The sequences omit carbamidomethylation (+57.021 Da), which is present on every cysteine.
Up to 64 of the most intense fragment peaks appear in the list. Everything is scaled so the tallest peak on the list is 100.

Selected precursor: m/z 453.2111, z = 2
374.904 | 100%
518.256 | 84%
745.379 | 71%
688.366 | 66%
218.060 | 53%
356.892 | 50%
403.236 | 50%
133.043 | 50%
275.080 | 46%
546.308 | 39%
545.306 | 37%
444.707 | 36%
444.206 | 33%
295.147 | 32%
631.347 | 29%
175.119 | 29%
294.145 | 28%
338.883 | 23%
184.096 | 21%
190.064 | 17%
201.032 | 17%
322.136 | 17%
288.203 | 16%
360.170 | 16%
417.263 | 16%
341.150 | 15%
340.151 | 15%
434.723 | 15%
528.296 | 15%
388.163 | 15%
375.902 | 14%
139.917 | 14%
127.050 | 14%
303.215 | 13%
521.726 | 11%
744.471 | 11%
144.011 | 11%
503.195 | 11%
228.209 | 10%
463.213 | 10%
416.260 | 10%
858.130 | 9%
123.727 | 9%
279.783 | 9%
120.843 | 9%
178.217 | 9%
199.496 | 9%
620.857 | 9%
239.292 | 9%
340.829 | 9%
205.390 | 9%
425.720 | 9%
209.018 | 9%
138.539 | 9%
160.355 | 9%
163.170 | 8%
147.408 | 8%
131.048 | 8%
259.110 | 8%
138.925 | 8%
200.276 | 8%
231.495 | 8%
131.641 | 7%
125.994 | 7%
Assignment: CGGIDK[+100.0160]R, 99%
PTMs: succinylation on K6 | Chemical formula: C35H60N12O14S | Monoisotopic mass: 904.4073 Da | Share of listed intensity explained: 44% | Cleavages seen: 6 of 6 | Protein's organism: Saccharomyces cerevisiae | Measured neutral mass: 904.408 Da
Ions assigned:
y3: 518.256
y6: 745.379
y5: 688.366
b2: 218.060
y2: 403.236
a1: 133.043
b3: 275.080
p-H2O 2+ 13C: 444.707
p-H2O 2+: 444.206
y4: 631.347
y1: 175.119
a2: 190.064
a4: 360.170
b4: 388.163
b5: 503.195

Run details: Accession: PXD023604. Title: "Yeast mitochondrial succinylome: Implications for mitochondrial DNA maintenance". The biological source of the sample is Saccharomyces cerevisiae. Mitoplast proteins acetone-precipitated, reduced, alkylated, trypsin-digested, oxidised with H2O2, C18 SPE; 5% kept for protein background, 95% enriched with anti-succinyllysine antibody resin; LC-MS/MS on LTQ Orbitrap Elite. The sample: material: mitochondria (mitoplasts); genotype: wild type; extract: anti-succinyllysine enrichment. Proteolysis: trypsin. Data were collected with HCD fragmentation on LTQ Orbitrap Elite.